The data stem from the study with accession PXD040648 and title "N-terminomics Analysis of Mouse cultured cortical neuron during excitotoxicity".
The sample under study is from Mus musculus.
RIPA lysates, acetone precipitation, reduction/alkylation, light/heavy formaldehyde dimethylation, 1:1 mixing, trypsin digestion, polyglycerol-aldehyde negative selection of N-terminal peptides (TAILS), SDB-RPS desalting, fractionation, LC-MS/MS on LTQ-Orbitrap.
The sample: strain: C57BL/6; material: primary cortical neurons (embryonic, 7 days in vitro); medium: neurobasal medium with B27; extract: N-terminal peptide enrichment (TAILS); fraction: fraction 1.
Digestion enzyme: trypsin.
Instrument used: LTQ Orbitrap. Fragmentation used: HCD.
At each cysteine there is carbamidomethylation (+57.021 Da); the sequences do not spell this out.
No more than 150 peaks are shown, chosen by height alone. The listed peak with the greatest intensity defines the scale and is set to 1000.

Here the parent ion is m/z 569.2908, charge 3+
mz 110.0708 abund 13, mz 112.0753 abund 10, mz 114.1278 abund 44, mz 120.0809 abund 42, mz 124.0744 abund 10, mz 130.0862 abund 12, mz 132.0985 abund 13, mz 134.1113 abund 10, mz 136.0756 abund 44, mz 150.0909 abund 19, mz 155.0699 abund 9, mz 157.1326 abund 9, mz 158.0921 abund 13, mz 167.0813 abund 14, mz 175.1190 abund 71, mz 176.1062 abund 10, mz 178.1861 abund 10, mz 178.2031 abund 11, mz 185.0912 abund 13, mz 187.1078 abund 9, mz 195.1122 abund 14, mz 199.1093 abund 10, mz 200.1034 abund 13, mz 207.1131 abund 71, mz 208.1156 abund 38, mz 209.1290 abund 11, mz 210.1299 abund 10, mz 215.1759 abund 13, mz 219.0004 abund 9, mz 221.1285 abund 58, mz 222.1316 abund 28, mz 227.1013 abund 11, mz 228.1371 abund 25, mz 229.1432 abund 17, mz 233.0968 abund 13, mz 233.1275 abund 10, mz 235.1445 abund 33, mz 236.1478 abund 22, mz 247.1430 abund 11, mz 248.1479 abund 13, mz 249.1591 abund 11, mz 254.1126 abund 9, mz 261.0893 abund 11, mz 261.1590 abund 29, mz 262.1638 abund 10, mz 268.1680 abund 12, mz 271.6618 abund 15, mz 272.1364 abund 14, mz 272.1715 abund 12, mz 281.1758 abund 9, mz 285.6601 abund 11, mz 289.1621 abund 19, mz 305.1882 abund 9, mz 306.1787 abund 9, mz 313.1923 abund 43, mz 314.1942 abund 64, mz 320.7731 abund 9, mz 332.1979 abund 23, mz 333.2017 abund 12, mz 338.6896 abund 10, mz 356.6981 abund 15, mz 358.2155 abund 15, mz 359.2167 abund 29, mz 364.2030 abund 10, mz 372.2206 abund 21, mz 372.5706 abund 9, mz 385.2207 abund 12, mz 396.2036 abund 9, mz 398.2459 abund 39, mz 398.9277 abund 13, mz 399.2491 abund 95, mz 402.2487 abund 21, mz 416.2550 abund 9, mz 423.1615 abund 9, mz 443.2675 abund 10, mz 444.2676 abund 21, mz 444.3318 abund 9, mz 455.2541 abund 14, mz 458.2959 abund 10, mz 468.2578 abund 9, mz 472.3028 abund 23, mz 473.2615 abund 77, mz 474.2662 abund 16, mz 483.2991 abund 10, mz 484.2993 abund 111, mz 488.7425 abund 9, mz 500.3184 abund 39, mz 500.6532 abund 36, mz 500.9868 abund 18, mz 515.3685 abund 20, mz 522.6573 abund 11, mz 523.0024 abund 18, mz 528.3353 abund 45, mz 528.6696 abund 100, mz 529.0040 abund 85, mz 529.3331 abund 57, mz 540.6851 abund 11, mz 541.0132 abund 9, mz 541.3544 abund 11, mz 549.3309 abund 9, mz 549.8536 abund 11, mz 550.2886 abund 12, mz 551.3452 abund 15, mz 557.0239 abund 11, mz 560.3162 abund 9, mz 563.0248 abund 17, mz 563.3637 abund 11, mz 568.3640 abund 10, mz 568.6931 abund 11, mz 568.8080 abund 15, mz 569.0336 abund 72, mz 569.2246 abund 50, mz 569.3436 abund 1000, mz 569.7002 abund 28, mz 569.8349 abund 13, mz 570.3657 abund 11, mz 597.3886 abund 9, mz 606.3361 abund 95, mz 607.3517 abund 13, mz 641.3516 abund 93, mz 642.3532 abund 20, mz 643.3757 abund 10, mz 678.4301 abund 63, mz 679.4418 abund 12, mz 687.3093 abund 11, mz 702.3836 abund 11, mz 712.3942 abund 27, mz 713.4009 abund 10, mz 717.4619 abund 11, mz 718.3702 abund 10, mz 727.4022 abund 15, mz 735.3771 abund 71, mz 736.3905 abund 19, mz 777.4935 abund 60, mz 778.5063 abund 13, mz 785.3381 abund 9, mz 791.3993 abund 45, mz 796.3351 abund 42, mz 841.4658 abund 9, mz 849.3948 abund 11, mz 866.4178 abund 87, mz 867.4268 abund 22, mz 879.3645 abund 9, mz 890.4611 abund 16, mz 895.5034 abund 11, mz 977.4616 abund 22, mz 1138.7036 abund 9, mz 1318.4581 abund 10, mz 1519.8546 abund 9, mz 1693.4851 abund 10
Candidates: {"[+28.0313]-TLETPAAQMEGFLNR": "good, 90%"}
Molecular formula: C74H120N20O24S
Matched intensity: 17%
Cleavages seen: 10 of 14
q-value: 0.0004
Protein: Spectrin beta chain, non-erythrocytic 1 (Sptbn1, Q62261)
Species: Mus musculus
Marked peaks:
175.12 → y1 +R
289.16 → y2 +N
402.25 → y3 +L
606.34 → y5 +GF
735.38 → y6 +E
866.42 → y7 +M
130.09 → b1 +[+28.0313]-T
473.26 → b4 +LET
641.35 → b6 +PA
712.39 → b7 +A
158.09 → y1-NH3
272.14 → y2-NH3
385.22 → y3-NH3
849.39 → y7-NH3
488.74 → y8-H2O++
455.25 → b4-H2O
215.18 → a2
120.08 → F immonium
474.27 → b4 iso1
642.35 → b6 iso1
713.40 → b7 iso1
867.43 → y7 iso1